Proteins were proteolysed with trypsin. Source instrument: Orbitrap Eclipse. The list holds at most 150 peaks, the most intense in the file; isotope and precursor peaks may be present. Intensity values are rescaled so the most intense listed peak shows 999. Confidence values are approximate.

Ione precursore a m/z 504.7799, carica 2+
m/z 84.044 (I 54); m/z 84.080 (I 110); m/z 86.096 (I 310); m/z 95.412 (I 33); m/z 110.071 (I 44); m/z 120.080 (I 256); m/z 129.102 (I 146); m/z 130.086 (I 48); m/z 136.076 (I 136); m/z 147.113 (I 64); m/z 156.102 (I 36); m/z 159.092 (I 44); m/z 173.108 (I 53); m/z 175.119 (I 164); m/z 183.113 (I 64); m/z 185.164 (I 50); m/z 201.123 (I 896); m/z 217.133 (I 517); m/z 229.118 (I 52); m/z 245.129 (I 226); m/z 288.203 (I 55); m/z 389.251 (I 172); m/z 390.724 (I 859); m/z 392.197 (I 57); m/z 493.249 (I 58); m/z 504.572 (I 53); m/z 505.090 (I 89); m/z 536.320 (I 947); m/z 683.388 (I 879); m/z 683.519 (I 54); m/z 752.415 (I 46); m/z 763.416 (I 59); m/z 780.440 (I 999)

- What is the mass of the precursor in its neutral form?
  1007.545 Da, i.e. (m/z − 1.00728) × 2.

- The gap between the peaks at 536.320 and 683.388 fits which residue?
  The gap equals 147.068 and corresponds to phenylalanine (F), which has a residue mass of 147.068.

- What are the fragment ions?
  175.12: y1 +R
288.20: y2 +L
389.25: y3 +T
536.32: y4 +F
683.39: y5 +F
780.44: y6 +P
390.72: y6++
229.12: b2 +DL
763.42: y6-NH3
201.12: a2
217.13: int(PF-CO)
245.13: int(PF)
392.20: int(PFF)
86.10: Imm-L/I
120.08: Imm-F

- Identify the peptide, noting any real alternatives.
  DLPFFTLR, probability 99%